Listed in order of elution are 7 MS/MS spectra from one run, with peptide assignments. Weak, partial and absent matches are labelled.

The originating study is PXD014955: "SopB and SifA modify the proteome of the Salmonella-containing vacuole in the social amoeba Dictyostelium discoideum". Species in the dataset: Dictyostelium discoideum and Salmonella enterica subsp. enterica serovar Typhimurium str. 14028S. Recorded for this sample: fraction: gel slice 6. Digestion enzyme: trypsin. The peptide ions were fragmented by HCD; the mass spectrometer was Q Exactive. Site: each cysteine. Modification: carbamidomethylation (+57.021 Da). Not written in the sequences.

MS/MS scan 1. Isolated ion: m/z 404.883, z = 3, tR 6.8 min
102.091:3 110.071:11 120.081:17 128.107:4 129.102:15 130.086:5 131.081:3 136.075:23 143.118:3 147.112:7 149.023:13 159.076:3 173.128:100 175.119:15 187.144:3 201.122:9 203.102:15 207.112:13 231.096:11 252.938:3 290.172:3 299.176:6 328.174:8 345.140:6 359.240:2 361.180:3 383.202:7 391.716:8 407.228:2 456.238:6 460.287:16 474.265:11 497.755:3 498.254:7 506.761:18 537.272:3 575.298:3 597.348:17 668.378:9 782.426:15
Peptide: SITENAHTLAR [99%]
Mods: none
From protein: Fructose-bisphosphate aldolase (fba, Q86A67)
Residues whose order the peaks leave open: S1-I2, L9-A10
Peaks accounted for:
- 110.07: H immonium
- 173.13: a2
- 175.12: y1
- 201.12: b2
- 203.10: TE-CO internal
- 231.10: TE internal
- 290.17: y5-H2O²⁺
- 299.18: y5²⁺
- 345.14: TEN internal
- 359.24: y3
- 383.20: y7-NH3²⁺
- 391.72: y7²⁺
- 456.24: y8²⁺
- 460.29: y4
- 497.76: y9-H2O²⁺
- 506.76: y9²⁺
- 597.35: y5
- 668.38: y6
- 782.43: y7

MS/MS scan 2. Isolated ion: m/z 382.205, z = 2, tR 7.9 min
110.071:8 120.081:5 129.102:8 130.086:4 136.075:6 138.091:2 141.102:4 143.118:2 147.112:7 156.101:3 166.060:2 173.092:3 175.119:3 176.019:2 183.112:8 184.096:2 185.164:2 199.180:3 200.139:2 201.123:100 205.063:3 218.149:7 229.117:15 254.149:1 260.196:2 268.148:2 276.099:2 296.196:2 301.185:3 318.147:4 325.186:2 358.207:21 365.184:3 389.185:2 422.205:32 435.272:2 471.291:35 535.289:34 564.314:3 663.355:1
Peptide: DLIGM[Oxidation]AK [85%] / something unlisted [15%]
Mods: oxidation on M5
Residues whose order the peaks leave open: D1-L2
Peaks accounted for:
- 129.10: y1-H2O
- 130.09: y1-NH3
- 147.11: y1
- 200.14: y2-H2O
- 201.12: a2
- 205.06: GM[Oxidation] internal
- 218.15: y2
- 229.12: b2
- 268.15: y5²⁺
- 276.10: GM[Oxidation]A internal
- 301.19: y3-CH4SO
- 318.15: IGM[Oxidation] internal
- 358.21: y4-CH4SO
- 365.18: y3
- 389.19: IGM[Oxidation]A internal
- 422.21: y4
- 471.29: y5-CH4SO
- 535.29: y5

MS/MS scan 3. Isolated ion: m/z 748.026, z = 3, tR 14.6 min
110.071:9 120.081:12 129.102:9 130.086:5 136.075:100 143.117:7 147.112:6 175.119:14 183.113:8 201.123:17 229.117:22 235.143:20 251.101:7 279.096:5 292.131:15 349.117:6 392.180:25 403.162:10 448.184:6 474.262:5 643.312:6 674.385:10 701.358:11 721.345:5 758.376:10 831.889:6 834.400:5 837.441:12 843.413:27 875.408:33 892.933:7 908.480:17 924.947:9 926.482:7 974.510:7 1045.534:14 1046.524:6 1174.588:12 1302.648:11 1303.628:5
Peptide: LDYVSM[Oxidation]NVQEHAYSLAVER picked at isotope +2 [99%]
Mods: oxidation on M6
From protein: NADH-ubiquinone oxidoreductase 49 kDa subunit (nad7, Q23883)
Residues whose order the peaks leave open: L1-D2, S14-L15, A16-E18
Peaks accounted for:
- 110.07: H immonium
- 136.08: Y immonium
- 175.12: y1
- 201.12: a2
- 229.12: b2
- 251.10: YS internal
- 279.10: DY internal
- 349.12: SM[Oxidation]N internal
- 392.18: b3
- 448.18: VSM[Oxidation]N internal
- 474.26: y4
- 643.31: y11-NH3²⁺
- 674.39: y6
- 701.36: y12²⁺
- 758.38: y13²⁺
- 831.89: y14²⁺
- 837.44: y7
- 843.41: y15-CH4SO²⁺
- 875.41: y15²⁺
- 908.48: y8
- 924.95: y16²⁺
- 1045.53: y9
- 1174.59: y10
- 1302.65: y11

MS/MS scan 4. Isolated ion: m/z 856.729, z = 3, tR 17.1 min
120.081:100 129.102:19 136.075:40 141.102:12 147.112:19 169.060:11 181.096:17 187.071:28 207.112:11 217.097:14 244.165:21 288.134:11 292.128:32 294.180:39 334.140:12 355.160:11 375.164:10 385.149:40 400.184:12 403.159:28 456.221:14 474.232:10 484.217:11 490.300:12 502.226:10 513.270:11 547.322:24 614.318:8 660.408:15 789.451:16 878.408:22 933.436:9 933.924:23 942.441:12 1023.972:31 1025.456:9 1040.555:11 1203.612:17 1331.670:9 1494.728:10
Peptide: EGFSVYQCTYQYNHELGPVFK picked at isotope +2 [99%]
Mods: only the fixed ones
From protein: Glutathione S-transferase domain-containing protein (efa1G, B0G141)
Residues whose order the peaks leave open: E1-G2, S4-V5, C8-T9, N13-H14, P18-V19
Peaks accounted for:
- 120.08: F immonium
- 129.10: y1-H2O
- 136.08: Y immonium
- 147.11: y1
- 169.06: b2-H2O
- 187.07: b2
- 292.13: YQ internal
- 294.18: y2
- 334.14: b3
- 403.16: b4-H2O
- 490.30: y4
- 502.23: b5-H2O
- 547.32: y5
- 660.41: y6
- 789.45: y7
- 878.41: y14²⁺
- 933.44: y15-H2O²⁺
- 933.92: y15-NH3²⁺
- 942.44: y15²⁺
- 1023.97: y16²⁺
- 1040.56: y9
- 1203.61: y10
- 1331.67: y11
- 1494.73: y12

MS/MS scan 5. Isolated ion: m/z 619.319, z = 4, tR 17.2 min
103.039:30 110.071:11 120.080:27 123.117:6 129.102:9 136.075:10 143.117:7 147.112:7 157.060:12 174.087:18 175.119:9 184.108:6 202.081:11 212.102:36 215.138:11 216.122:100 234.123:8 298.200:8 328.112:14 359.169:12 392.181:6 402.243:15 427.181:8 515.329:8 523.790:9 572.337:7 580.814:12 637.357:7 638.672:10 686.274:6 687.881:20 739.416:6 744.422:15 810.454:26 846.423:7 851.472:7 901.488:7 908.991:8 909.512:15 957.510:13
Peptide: NSPNFPDDVLTINHVASHLGGIR picked at isotope +1 [95%] / NSPN[Deamidated]FPDDVLTINHVASHLGGIR [5%]
Mods: none
From protein: Beta-lactamase family protein (DDB_G0294597, B0G0Z7)
Residues whose order the peaks leave open: N1-S2, P3-F5, D8-V9, S17-H18, G20-I22
Peaks accounted for (first sequence):
- 110.07: H immonium
- 120.08: F immonium
- 174.09: a2
- 175.12: y1
- 184.11: PN-CO internal
- 202.08: b2
- 212.10: PN internal
- 215.14: LT internal
- 328.11: PDD internal
- 359.17: PNF internal
- 402.24: y4
- 427.18: PDDV internal
- 515.33: y5
- 523.79: y10²⁺
- 580.81: y11²⁺
- 637.36: y12²⁺
- 638.67: y18³⁺
- 686.27: PNFPDD internal
- 687.88: y13²⁺
- 739.42: y7
- 744.42: y14²⁺
- 810.45: y8
- 851.47: y16²⁺
- 908.99: y17²⁺
- 909.51: y9
- 957.51: y18²⁺

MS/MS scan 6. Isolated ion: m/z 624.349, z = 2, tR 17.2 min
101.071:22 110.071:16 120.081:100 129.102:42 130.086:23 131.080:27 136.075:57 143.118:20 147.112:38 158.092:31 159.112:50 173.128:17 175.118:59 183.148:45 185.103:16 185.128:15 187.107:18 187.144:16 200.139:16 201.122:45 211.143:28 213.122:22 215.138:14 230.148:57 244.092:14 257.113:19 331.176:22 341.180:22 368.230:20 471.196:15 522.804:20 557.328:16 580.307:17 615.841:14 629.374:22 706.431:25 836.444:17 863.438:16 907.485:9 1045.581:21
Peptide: [Formyl]-RYSALPFPLR [30%] / something unlisted [70%]
Peaks accounted for:
- 120.08: F immonium
- 136.08: Y immonium
- 158.09: y1-NH3
- 175.12: y1
- 185.10: b1
- 368.23: y3-NH3
- 615.84: prec-NH3²⁺
- 629.37: y5
- 863.44: b7
- 1045.58: y9-H2O

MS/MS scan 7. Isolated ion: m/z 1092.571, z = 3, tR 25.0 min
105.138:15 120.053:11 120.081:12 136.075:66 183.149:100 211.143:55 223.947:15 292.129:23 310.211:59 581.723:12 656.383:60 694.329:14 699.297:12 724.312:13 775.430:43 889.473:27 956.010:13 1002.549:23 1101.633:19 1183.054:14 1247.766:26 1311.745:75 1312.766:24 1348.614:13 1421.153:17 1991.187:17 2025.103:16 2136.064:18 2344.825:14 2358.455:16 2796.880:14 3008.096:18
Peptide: YQYSNEFVQSYLSGSPIPIVINPISM[Oxidation]AIK picked at isotope +1 [55%] / something unlisted [45%]
Peaks accounted for:
- 120.08: F immonium
- 136.08: Y immonium
- 292.13: b2
- 310.21: PIV internal
- 656.38: y12²⁺
- 775.43: y7
- 889.47: y8
- 1002.55: y9
- 1101.63: y10
- 1247.77: y12-CH4SO
- 1311.75: y12